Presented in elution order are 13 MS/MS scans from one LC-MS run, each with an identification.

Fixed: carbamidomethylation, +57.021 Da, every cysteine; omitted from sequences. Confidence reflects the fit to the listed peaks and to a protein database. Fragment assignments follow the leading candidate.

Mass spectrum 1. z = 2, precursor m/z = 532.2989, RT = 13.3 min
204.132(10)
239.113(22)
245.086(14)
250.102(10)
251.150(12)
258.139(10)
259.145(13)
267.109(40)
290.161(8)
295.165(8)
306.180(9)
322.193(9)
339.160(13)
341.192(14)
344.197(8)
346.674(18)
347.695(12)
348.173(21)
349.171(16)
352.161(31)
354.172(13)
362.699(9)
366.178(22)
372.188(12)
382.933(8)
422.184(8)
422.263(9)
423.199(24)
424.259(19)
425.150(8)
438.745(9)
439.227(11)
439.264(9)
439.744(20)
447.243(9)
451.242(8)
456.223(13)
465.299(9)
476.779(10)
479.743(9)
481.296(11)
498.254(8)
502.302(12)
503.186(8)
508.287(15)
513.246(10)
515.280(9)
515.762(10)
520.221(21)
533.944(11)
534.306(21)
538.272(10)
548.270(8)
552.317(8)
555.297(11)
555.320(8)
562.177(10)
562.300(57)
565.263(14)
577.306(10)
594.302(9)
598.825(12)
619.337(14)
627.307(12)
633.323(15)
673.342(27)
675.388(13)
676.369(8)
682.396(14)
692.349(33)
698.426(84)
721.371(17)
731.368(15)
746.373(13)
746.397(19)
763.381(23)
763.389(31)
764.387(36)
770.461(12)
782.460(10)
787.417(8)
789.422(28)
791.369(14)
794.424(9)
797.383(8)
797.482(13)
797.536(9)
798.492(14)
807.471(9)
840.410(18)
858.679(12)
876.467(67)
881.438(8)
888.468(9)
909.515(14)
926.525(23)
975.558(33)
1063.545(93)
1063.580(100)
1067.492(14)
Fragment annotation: 502.30 y4; 698.43 y6 +PV; 797.48 y7 +V; 926.53 y8 +E; 267.11 b2 +HE; 366.18 b3 +V; 562.30 b5 +PV; 675.39 b6 +I; 789.42 b7 +N; 372.19 y3-NH3; 909.52 y8-NH3; 348.17 b3-H2O; 239.11 a2; 534.31 a5; 424.26 int(PVIN); 552.32 int(PVINQ)
Assignment: HEVPVINQK
Conf.: 99%
Not ruled out: none
Chemical formula: C47H78N14O14; Neutral mass: 1062.583 Da
Probably co-isolated: SVIAHVDHGK, charge 2, m/z 531.79; its peaks: 341.19 y3; 456.22 y4; 508.29 b5; 692.35 y6; 763.39 y7; 876.47 y8

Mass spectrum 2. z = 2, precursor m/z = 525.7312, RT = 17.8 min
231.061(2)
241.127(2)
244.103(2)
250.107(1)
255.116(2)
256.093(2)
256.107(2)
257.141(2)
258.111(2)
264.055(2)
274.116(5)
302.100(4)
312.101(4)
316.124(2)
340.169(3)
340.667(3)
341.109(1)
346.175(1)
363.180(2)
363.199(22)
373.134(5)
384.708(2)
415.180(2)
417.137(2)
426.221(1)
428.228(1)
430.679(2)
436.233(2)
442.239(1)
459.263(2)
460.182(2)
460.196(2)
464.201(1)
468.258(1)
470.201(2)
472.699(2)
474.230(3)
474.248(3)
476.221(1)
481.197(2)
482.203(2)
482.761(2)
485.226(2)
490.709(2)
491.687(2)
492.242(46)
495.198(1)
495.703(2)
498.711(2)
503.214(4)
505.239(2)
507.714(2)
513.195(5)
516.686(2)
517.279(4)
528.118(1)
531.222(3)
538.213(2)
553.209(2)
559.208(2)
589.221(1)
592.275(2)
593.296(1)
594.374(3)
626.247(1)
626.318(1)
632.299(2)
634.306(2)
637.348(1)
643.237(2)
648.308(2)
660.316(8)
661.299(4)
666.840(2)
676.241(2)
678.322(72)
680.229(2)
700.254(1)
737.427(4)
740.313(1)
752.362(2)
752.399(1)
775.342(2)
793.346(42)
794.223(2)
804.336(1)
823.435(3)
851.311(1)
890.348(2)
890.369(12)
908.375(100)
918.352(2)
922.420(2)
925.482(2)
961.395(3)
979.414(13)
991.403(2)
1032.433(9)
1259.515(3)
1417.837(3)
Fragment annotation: 363.20 y3 +STR; 492.24 y4 +E; 678.32 y5 +W; 793.35 y6 +D; 908.38 y7 +D; 979.41 y8 +A; 258.11 b3 +AAD; 373.13 b4 +D; 346.18 y3-NH3; 474.23 y4-H2O; 660.32 y5-H2O; 661.30 y5-NH3; 775.34 y6-H2O; 890.37 y7-H2O; 961.40 y8-H2O; 231.06 int(DD); 302.10 int(ADD)
Assignment: AADDWESTR
Conf.: 99%
Not ruled out: none
Chemical formula: C43H63N13O18; Neutral mass: 1049.448 Da

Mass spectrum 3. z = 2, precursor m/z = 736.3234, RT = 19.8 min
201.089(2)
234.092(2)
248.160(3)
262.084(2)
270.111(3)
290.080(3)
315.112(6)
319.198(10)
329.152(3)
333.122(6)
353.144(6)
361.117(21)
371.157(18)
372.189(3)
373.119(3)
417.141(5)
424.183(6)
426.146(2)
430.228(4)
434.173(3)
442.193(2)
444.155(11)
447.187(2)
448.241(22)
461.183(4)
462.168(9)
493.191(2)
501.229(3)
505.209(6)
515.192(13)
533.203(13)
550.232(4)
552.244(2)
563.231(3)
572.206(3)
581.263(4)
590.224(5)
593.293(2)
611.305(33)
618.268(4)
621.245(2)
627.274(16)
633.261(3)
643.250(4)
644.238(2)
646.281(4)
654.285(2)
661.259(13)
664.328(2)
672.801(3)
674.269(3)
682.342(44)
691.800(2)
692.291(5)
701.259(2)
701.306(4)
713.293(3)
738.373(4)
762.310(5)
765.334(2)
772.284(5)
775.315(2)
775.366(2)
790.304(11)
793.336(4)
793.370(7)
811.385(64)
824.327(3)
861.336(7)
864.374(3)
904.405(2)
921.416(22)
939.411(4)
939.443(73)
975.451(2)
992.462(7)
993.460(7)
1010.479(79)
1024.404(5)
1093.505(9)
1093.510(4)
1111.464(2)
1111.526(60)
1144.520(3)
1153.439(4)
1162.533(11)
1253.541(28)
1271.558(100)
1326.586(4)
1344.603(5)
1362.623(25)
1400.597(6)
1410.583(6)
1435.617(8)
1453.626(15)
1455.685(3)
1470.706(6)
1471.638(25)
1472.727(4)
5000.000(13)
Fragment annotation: 248.16 y2 +TK; 319.20 y3 +A; 448.24 y4 +E; 611.31 y5 +Y; 682.34 y6 +A; 811.39 y7 +E; 939.44 y8 +Q; 1010.48 y9 +A; 1111.53 y10 +T; 1271.56 y11 +C; 1400.60 y12 +E; 201.09 b2 +AE; 361.12 b3 +C; 462.17 b4 +T; 533.20 b5 +A; 661.26 b6 +Q; 790.30 b7 +E; 861.34 b8 +A; 1024.40 b9 +Y; 1153.44 b10 +E; 430.23 y4-H2O; 593.29 y5-H2O; 664.33 y6-H2O; 793.37 y7-H2O; 992.46 y9-H2O; 993.46 y9-NH3; 1093.51 y10-H2O; 1253.54 y11-H2O; 627.27 y11-H2O^2; 691.80 y12-H2O^2; 692.29 y12-NH3^2; 444.16 b4-H2O; 515.19 b5-H2O; 643.25 b6-H2O; 644.24 b6-NH3; 333.12 a3; 434.17 a4; 505.21 a5; 762.31 a7; 1471.64 p; 234.09 int(CT-CO); 262.08 int(CT); 290.08 int(EC); 461.18 int(CTAQ); 493.19 int(EAYE)
Assignment: AECTAQEAYEATK
Conf.: 99%
Not ruled out: none
Chemical formula: C60H94N16O25S; Neutral mass: 1470.632 Da

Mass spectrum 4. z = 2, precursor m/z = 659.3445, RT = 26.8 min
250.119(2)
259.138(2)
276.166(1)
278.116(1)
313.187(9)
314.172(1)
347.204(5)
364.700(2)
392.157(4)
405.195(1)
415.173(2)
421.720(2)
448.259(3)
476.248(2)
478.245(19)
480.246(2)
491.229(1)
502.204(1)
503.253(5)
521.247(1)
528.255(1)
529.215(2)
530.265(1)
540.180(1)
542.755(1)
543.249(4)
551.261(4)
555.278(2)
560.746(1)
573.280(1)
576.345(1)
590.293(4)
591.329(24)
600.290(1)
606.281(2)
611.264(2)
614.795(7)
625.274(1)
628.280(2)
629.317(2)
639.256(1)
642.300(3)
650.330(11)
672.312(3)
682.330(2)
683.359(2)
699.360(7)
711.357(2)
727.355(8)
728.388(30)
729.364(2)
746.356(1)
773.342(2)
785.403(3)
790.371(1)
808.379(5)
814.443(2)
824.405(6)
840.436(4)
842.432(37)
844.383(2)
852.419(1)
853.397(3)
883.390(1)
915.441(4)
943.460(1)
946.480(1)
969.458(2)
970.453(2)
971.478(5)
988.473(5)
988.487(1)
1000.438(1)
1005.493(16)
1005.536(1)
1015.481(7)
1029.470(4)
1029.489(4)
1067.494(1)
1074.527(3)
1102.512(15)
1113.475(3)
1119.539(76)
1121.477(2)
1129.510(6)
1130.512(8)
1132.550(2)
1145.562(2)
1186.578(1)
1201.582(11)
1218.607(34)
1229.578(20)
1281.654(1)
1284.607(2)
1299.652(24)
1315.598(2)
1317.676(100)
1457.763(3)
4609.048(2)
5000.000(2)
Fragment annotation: 276.17 y2 +TR; 347.20 y3 +A; 478.25 y4 +M; 591.33 y5 +L; 728.39 y6 +H; 364.70 y6^2; 842.43 y7 +N; 421.72 y7^2; 1005.49 y8 +Y; 503.25 y8^2; 1119.54 y9 +N; 1218.61 y10 +V; 313.19 b3 +VVN; 476.25 b4 +Y; 590.29 b5 +N; 727.36 b6 +H; 840.44 b7 +L; 971.48 b8 +M; 259.14 y2-NH3; 711.36 y6-NH3; 988.47 y8-NH3; 1102.51 y9-NH3; 1201.58 y10-NH3; 448.26 a4; 699.36 a6; 650.33 p-H2O^2; 1317.68 p; 250.12 int(NY-CO); 278.12 int(NY); 392.16 int(NYN); 415.17 int(YNH); 491.23 int(VNYN); 528.26 int(YNHL); 529.22 int(NYNH)
Assignment: VVNYNHLMATR
Conf.: 99%
Not ruled out: none
Chemical formula: C57H92N18O16S; Neutral mass: 1316.674 Da

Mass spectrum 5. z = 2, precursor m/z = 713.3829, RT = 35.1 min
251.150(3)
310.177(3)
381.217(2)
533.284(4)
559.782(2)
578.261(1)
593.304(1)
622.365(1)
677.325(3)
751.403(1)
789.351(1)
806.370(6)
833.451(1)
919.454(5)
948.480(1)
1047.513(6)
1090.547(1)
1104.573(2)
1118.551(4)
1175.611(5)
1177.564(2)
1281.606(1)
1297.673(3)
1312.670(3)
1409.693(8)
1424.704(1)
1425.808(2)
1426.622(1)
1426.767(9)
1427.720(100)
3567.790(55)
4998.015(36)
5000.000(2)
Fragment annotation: 833.45 y7; 948.48 y8 +D; 1104.57 y10 +GV; 1175.61 y11 +A; 1312.67 y12 +H; 251.15 b2 +LH; 593.30 b6; 1047.51 b10-H2O
Assignment: LHAGVDQACLLTK
Conf.: 90%
Not ruled out: none
Chemical formula: C61H104N18O19S; Neutral mass: 1424.751 Da

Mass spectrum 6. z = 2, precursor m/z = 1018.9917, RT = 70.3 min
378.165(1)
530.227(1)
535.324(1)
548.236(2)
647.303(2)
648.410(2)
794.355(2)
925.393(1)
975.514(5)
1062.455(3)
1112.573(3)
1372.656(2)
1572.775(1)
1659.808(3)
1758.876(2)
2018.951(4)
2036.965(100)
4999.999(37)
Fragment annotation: 535.32 y4; 648.41 y5 +I; 975.51 y8 +PDD; 1112.57 y9 +H; 1372.66 y11 +EM; 1572.78 y13 +TV; 1659.81 y14 +S; 1758.88 y15 +V; 378.17 b3 +DYV; 794.36 b7; 925.39 b8 +M; 1062.46 b9 +H; 548.24 b5-H2O; 647.30 b6-H2O; 2036.97 p
Assignment: DYVSTVEMHPDDIFIQK
Conf.: 99%
Not ruled out: none
Chemical formula: C91H137N21O30S; Neutral mass: 2035.969 Da

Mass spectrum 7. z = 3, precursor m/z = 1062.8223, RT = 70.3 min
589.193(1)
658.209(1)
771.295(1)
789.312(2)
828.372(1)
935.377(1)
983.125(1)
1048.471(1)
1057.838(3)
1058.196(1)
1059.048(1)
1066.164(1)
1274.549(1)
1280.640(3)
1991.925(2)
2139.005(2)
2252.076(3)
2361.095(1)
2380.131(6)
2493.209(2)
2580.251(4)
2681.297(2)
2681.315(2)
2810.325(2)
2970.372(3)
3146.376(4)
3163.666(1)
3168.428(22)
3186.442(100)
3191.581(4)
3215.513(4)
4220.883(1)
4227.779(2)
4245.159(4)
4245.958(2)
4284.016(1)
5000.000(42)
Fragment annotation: 828.37 y6; 1280.64 y10; 1991.93 y16; 2139.01 y17 +F; 2252.08 y18 +L; 2380.13 y19 +Q; 2493.21 y20 +I; 2580.25 y21 +S; 2681.30 y22 +T; 2810.33 y23 +E; 2970.37 y24 +C; 935.38 b8; 1048.47 b9 +L; 589.19 b5-H2O; 789.31 b7-H2O; 3186.44 p
Assignment: ESCETSIQLFETTHENPELIWNDHTR
Conf.: 90%
Not ruled out: none
Chemical formula: C136H204N38O49S; Neutral mass: 3185.445 Da

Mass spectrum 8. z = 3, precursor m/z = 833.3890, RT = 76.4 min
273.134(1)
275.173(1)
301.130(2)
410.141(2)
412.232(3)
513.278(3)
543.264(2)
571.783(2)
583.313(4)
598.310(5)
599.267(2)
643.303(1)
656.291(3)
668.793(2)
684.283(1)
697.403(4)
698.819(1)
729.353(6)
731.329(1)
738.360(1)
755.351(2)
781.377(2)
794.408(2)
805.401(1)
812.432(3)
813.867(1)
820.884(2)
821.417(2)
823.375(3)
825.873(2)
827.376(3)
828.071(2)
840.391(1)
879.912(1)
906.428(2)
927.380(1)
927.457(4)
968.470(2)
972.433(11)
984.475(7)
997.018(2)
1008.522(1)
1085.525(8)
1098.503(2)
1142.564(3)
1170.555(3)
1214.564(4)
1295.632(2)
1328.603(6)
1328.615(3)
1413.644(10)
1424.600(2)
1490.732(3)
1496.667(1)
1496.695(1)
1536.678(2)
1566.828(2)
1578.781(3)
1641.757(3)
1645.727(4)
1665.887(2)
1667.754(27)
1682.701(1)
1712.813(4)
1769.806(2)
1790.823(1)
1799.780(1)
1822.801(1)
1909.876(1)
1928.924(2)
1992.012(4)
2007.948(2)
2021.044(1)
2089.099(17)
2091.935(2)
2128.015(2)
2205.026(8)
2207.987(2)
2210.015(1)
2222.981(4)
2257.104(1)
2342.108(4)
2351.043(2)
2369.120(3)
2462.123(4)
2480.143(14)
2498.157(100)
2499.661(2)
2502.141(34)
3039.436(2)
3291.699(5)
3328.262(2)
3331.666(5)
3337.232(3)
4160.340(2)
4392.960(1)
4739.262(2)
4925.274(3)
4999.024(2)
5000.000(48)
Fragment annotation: 275.17 y2 +QK; 412.23 y3 +H; 598.31 y4 +W; 729.35 y5 +M; 972.43 y7 +DQ; 1085.53 y8 +L; 543.26 y8^2; 1214.56 y9 +E; 1328.60 y10 +N; 2369.12 y19; 513.28 b4; 697.40 b6 +AL; 812.43 b7 +D; 927.46 b8 +D; 984.48 b9 +G; 1170.56 b10 +W; 1413.64 b12 +NE; 1641.76 b14 +LD; 1769.81 b15 +Q; 840.39 y6-NH3; 599.27 y9-NH3^2; 656.29 y10-NH3^2; 1496.67 y11-H2O; 1098.50 y18-NH3^2; 794.41 b7-H2O; 698.82 b12-NH3^2; 755.35 b13-NH3^2; 1142.56 a10; 2498.16 p
Assignment: ERLNALDDGWNELDQMWHQK
Conf.: 99%
Not ruled out: none
Chemical formula: C108H160N32O35S; Neutral mass: 2497.145 Da

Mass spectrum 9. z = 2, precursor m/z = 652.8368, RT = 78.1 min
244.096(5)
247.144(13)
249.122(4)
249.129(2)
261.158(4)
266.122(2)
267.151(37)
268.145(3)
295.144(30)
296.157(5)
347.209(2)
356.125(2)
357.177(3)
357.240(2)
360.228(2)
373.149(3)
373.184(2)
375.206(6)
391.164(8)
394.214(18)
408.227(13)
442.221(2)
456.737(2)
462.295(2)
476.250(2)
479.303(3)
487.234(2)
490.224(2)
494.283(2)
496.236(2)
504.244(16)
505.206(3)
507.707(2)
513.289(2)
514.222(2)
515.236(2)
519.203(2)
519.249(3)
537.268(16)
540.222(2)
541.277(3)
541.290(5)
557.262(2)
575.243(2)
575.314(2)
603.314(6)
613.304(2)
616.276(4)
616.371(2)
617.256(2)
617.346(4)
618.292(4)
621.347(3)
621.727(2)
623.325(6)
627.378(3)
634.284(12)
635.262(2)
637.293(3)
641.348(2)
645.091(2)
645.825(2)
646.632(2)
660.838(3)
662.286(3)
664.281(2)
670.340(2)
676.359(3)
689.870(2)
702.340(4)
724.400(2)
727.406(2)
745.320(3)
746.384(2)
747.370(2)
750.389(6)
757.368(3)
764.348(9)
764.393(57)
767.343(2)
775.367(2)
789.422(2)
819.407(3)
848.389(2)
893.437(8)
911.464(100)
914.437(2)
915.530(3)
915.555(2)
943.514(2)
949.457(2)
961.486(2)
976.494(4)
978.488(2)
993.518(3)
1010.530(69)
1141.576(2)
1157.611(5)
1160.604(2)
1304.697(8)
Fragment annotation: 261.16 y2 +NK; 408.23 y3 +F; 537.27 y4 +E; 764.39 y6 +IN; 911.46 y7 +F; 1010.53 y8 +V; 1157.61 y9 +F; 295.14 b2 +FF; 394.21 b3 +V; 541.28 b4 +F; 519.25 y4-H2O; 634.28 y5-NH3; 746.38 y6-H2O; 747.37 y6-NH3; 993.52 y8-NH3; 750.39 b6-H2O; 267.15 a2; 513.29 a4; 247.14 int(FV); 357.18 int(INE); 360.23 int(VFI); 373.15 int(NEF-H2O); 375.21 int(FIN); 391.16 int(NEF); 504.24 int(FINE); 505.21 int(NEFN)
Assignment: FFVFINEFNK
Conf.: 99%
Not ruled out: none
Chemical formula: C66H89N13O15; Neutral mass: 1303.659 Da

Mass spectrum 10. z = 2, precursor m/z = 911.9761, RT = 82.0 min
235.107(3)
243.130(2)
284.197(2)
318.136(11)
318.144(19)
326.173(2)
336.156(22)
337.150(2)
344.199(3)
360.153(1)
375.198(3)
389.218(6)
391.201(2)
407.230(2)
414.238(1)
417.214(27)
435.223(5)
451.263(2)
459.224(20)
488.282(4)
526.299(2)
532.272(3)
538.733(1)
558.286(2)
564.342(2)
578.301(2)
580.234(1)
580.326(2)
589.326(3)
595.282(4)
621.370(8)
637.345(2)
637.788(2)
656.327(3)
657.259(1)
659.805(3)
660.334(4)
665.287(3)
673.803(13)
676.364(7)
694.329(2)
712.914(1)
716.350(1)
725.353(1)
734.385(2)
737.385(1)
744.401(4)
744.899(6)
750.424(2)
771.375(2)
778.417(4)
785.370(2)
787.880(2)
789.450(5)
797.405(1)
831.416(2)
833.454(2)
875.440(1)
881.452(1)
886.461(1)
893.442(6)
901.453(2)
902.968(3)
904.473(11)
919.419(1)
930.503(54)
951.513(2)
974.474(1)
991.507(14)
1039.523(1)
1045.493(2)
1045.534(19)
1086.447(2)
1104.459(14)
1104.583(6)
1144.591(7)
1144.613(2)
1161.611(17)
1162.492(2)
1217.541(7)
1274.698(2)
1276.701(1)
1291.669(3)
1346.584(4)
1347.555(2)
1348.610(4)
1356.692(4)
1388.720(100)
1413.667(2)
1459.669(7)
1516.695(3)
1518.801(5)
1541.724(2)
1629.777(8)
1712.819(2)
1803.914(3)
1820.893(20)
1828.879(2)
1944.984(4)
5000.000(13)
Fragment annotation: 451.26 y3 +YLR; 564.34 y4 +I; 621.37 y5 +G; 833.45 y7 +PD; 930.50 y8 +P; 1045.53 y9 +D; 1144.59 y10 +V; 1291.67 y11 +F; 1388.72 y12 +P; 744.40 y13^2 +V; 235.11 b2 +AY; 336.16 b3 +T; 435.22 b4 +V; 532.27 b5 +P; 778.42 b7 +FV; 893.44 b8 +D; 318.14 b3-H2O; 417.21 b4-H2O; 875.44 b8-H2O; 407.23 a4; 902.97 p-H2O^2; 344.20 int(VPF); 459.22 int(PFVD); 744.90 y13^2 iso1
Assignment: AYTVPFVDPPDGIYLR
Conf.: 99%
Not ruled out: none
Chemical formula: C87H127N19O24; Neutral mass: 1821.938 Da

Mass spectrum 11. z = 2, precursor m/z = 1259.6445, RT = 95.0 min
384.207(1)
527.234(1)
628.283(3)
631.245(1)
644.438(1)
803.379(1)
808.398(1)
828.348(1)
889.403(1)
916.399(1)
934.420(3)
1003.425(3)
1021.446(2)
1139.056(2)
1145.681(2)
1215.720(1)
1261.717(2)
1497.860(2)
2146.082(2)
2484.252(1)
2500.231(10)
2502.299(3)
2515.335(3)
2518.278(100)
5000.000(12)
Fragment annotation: 644.44 y6; 1215.72 y12; 1497.86 y15 +PNA; 2146.08 y22; 934.42 b9; 1021.45 b10 +S; 527.23 b5-NH3; 628.28 b6-NH3; 916.40 b9-H2O; 1003.43 b10-H2O
Assignment: QLMNGTSMASPNAAGCVALLLSALK
Conf.: 90%
Not ruled out: none
Chemical formula: C106H184N30O34S3; Neutral mass: 2517.274 Da

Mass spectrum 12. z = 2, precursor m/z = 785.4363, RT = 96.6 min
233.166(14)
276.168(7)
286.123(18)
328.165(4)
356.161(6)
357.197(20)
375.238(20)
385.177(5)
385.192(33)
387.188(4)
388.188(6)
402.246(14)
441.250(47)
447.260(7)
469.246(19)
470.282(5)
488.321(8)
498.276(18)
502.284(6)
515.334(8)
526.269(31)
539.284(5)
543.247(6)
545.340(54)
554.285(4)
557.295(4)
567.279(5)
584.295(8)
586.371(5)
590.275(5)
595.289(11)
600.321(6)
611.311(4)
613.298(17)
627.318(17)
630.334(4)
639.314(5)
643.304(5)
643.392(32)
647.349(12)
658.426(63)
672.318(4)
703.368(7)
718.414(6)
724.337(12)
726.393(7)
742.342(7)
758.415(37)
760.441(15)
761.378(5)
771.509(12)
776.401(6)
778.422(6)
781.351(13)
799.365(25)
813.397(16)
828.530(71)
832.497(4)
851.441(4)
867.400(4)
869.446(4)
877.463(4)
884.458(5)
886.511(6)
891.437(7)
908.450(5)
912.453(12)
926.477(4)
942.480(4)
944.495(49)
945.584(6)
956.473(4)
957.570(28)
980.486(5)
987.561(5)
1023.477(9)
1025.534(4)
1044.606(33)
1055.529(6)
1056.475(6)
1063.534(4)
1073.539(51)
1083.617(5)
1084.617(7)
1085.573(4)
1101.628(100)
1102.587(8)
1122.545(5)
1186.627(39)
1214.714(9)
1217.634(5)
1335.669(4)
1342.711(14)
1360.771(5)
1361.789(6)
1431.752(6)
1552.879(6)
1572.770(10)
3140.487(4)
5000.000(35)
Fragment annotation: 276.17 y2 +TR; 375.24 y3 +V; 488.32 y4 +I; 545.34 y5 +G; 658.43 y6 +L; 771.51 y7 +I; 828.53 y8 +G; 957.57 y9 +E; 1044.61 y10 +S; 1101.63 y11 +G; 1214.71 y12 +I; 1361.79 y13 +F; 356.16 b3 +(pyro)-QPF; 469.25 b4 +I; 526.27 b5 +G; 613.30 b6 +S; 742.34 b7 +E; 799.37 b8 +G; 912.45 b9 +I; 1025.53 b10 +L; 470.28 y9-H2O^2; 1083.62 y11-H2O; 595.29 b6-H2O; 724.34 b7-H2O; 781.35 b8-H2O; 328.17 a3; 441.25 a4; 498.28 a5; 884.46 a9; 387.19 int(IGSE)
Assignment: (pyro)-QPFIGSEGILGIVTR
Conf.: 99%
Not ruled out: none
Chemical formula: C72H116N18O21; Neutral mass: 1568.858 Da

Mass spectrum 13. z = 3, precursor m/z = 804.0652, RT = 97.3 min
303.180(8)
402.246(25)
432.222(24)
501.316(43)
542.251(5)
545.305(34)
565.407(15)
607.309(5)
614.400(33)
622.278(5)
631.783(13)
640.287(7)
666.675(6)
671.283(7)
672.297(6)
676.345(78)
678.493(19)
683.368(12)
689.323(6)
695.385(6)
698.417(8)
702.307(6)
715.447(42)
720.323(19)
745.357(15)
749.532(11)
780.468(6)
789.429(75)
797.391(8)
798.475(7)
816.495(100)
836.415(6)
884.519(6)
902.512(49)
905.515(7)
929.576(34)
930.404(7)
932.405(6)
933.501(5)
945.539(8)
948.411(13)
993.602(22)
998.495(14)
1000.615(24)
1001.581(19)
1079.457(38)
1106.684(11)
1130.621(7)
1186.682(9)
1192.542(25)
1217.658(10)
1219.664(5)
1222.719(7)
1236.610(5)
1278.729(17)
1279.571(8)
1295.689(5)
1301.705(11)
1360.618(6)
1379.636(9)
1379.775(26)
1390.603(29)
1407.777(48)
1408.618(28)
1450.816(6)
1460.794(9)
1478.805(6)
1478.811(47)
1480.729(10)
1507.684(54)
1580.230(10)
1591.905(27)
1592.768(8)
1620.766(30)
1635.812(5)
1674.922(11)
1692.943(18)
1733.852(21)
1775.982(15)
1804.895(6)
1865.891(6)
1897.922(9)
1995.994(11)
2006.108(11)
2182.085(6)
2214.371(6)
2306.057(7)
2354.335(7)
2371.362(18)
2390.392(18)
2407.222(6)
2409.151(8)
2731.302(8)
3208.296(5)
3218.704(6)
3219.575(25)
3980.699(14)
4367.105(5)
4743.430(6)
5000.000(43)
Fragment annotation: 303.18 y2 +QR; 432.22 y3 +E; 545.31 y4 +L; 676.35 y5 +M; 789.43 y6 +L; 902.51 y7 +L; 1001.58 y8 +V; 1130.62 y9 +E; 1217.66 y10 +S; 720.32 b6; 948.41 b8 +PM; 1079.46 b9 +M; 1192.54 b10 +I; 1279.57 b11 +S; 640.29 b11^2; 1408.62 b12 +E; 1507.68 b13 +V; 1620.77 b14 +L; 1733.85 b15 +L; 702.31 b6-H2O; 930.40 b8-H2O; 631.78 b11-NH3^2; 1390.60 b12-H2O; 1592.77 a14
Assignment: EFDKAEPMMISEVLLMLEQR isolated at M+1
Conf.: 90%
Not ruled out: none
Chemical formula: C105H173N25O33S3; Neutral mass: 2409.174 Da (M+1 peak)

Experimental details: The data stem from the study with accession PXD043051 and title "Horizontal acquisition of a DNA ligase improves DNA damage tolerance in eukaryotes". Sample from Adineta vaga. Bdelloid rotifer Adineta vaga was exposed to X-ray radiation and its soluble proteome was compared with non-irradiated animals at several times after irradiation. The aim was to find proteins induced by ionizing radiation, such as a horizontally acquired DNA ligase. Protein cleavage by trypsin. The data come from timsTOF Pro.